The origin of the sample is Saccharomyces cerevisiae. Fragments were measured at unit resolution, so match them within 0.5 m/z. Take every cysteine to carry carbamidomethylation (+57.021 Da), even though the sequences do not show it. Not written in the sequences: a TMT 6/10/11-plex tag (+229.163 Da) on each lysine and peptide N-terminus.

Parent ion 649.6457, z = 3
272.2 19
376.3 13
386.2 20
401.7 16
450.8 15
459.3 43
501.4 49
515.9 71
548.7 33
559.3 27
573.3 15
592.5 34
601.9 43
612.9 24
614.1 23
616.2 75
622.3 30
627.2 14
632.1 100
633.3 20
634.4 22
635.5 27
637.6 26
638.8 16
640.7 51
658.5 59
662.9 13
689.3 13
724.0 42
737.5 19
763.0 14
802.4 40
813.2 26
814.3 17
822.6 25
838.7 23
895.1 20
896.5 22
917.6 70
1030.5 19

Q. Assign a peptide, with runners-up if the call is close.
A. GQNCLDIDGIMDNPR (prob. 99%)

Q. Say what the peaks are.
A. 272.2 y2, 386.2 y3, 401.7 y7 2+, 459.3 y8 2+, 501.4 y4 or a3, 515.9 y9 2+ or b7 2+, 573.3 y10 2+ or b8 2+, 601.9 b9 2+, 632.1 y5, 658.5 b10 2+, 689.3 b4, 724.0 b11 2+, 802.4 y7 or b5, 838.7 b13 2+, 917.6 b6 or y8, 1030.5 y9 or b7

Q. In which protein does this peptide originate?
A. Pre-mRNA-splicing factor SNU114 (SNU114, P36048), residues 731 to 745.

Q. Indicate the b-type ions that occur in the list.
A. b4, b9, b10, b11 and b13.